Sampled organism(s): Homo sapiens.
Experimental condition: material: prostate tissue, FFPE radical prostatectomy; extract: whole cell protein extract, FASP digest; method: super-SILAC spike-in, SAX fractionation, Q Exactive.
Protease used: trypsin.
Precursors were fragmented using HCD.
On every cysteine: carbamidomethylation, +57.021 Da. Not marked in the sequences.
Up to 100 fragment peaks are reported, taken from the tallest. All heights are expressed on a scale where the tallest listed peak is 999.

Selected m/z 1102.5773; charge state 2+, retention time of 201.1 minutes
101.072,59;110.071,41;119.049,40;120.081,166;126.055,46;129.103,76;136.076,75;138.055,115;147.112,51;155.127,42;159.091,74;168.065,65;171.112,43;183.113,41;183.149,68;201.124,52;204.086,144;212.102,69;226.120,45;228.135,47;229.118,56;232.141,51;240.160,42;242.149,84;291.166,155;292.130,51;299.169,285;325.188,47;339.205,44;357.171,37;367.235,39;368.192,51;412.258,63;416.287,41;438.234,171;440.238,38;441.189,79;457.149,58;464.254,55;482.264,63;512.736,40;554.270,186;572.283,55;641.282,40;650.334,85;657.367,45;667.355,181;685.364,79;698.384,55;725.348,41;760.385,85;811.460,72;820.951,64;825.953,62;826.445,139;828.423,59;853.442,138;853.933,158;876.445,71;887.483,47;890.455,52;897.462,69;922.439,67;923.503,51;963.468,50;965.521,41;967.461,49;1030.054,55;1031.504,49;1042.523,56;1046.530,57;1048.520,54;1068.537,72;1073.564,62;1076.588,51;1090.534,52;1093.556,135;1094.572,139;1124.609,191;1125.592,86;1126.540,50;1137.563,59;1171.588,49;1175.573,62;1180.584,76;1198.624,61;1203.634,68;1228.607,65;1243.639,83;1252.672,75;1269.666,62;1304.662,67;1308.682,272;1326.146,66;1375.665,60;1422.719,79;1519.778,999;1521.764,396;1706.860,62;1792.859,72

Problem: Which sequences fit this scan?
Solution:
#1 QGILSWPNPSPETVLFFSGK (99%)

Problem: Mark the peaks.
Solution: {"101.07": "a1", "120.08": "Imm-F", "129.10": "y1-H2O", "147.11": "y1", "159.09": "Imm-W", "291.17": "y3", "292.13": "internal FSG", "299.17": "b3", "412.26": "b4", "438.23": "y4", "482.26": "b5-NH3", "657.37": "a6", "667.36": "b6-H2O", "685.36": "b6", "698.38": "y6", "760.39": "y14++", "853.44": "y15++", "1093.56": "precursor-H2O++", "1124.61": "y10", "1308.68": "y12", "1422.72": "y13", "1519.78": "y14", "1792.86": "y16"}

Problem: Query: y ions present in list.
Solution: y1, y3, y4, y6, y10, y12, y13, y14, y15 and y16.

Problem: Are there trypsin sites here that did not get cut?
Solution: None were missed.

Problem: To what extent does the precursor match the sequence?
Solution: Theoretical m/z 1102.5730; mass error +3.9 ppm.